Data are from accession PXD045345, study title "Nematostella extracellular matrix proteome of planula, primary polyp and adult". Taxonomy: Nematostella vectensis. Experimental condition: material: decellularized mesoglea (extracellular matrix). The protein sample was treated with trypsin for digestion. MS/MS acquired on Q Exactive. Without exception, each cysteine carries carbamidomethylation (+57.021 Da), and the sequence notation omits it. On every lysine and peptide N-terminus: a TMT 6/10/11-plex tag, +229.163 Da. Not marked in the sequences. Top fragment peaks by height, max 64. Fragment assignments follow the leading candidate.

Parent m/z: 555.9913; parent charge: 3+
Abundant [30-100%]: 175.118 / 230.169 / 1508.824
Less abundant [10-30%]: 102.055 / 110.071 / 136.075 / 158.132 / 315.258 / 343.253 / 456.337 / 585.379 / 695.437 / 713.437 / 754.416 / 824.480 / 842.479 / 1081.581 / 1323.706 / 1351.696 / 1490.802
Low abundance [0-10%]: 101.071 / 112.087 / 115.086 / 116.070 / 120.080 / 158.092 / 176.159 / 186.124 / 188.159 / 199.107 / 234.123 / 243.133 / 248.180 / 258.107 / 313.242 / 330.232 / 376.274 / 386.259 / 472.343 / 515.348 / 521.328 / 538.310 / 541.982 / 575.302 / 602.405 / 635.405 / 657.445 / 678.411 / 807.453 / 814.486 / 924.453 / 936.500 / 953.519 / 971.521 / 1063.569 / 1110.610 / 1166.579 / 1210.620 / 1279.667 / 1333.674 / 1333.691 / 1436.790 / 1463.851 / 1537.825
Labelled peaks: y1 +R at 175.118, y3 +YK at 695.437, y4 +E at 824.480, y5 +E at 953.519, y6 +Q at 1081.581, y7 +E at 1210.620, y8 +L at 1323.706, b1 +I at 343.253, b2 +L at 456.337, b3 +E at 585.379, b4 +Q at 713.437, b5 +E at 842.479, b6 +E at 971.521, y1-NH3 at 158.092, y2-NH3 at 515.348, y3-NH3 at 678.411, y4-NH3 at 807.453, y5-NH3 at 936.500, y6-H2O at 1063.569, a1 at 315.258, a5 at 814.486, internal LE at 243.133, internal EQ at 258.107, internal YK at 521.328, Imm-Q at 101.071, Imm-E at 102.055, Imm-R-NH3 at 112.087, Imm-Y at 136.075, tag ion at 230.169
Suggested sequence: ILEQEEYKR
Match probability: 0.99
Formula: C69[13C]8H126N16[15N]2O22
Protein: Uncharacterized protein (NEMVEDRAFT_v1g93924, A7RUG0)
Species: Nematostella vectensis
Observed mass: 1664.952 Da
Specificity: one end was not made by the enzyme
Order not shown by the fragments: Y7-K8